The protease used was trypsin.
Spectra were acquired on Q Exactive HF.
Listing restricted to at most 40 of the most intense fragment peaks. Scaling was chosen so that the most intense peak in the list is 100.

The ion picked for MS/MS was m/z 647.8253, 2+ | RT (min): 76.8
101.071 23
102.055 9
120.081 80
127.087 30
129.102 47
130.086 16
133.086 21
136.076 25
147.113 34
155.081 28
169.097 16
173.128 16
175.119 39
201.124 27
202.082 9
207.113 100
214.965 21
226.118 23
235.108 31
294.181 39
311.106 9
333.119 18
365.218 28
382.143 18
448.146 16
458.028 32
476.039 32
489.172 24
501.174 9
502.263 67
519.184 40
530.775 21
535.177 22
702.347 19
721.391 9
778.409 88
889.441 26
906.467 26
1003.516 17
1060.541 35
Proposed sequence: SFGPQGDQIAFK
How sure: 99%
Close rivals: nothing close
Chemical formula: C59H87N15O18
Theoretical neutral mass: 1293.6354 Da
Backbone bonds with an ion: 8 of 11
Protein match: Putative G-protein coupled receptor 125 (Gpr125, A0A2B4SEU7)
Location: 66-77
Residues the ladder does not order: S1-F2, D7-I9
Marked peaks: 207.113 a2 | 778.409 y7 | 120.081 F immonium | 502.263 y9++ | 129.102 y1-H2O | 294.181 y2 | 1060.541 y10 | 147.113 y1 | 235.108 b2 | 127.087 internal GP-CO | 155.081 internal GP | 365.218 y3 | 906.467 y8 | 889.441 y8-NH3 | 101.071 Q immonium | 226.118 internal PQ | 530.775 y10++ | 1003.516 y9 | 130.086 y1-NH3 | 721.391 y6